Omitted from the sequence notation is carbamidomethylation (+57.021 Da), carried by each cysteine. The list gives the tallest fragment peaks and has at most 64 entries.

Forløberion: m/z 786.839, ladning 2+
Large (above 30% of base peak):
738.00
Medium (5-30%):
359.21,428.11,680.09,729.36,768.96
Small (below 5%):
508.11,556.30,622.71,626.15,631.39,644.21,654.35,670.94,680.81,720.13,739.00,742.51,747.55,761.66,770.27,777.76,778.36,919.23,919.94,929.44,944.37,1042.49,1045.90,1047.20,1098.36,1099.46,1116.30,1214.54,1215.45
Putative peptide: DVNTTICDKS(ph)PSR
Confidence: confident, 98%
PTMs: phosphorylation on S10 | Bond coverage: 7 of 12 | Species: Mus musculus | Order not shown by the fragments: V2-T5, P11-R13
Peak identities:
738.00	parent-H3PO4²⁺
729.36	y12²⁺
768.96	y6
428.11	y4-H3PO4
359.21	y3
1116.30	b10-H3PO4
654.35	y5
919.23	b8
777.76	parent-H2O²⁺
1047.20	b9
720.13	y12-H2O²⁺
644.21	b6
1042.49	y8
626.15	b6-H2O
556.30	y5-H3PO4
944.37	y8-H3PO4

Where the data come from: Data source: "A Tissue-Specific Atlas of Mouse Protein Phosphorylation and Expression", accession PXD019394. Sample species: Mus musculus. Part of a tissue atlas of mouse protein expression and phosphorylation across nine tissues. These runs hold brain protein expression profiled by GeLC-MS, with 12 gel slices, and testis phosphoproteome profiled by SCX fractionation and IMAC enrichment, with 12 fractions each injected twice. Sample details: run type: fraction series; material: testis; extract: phosphopeptides, SCX-IMAC enrichment; fraction: 8. Digestion protease: trypsin. How were the spectra acquired? On LTQ Orbitrap, using CID. Expect fragment mass errors of up to 0.5 m/z.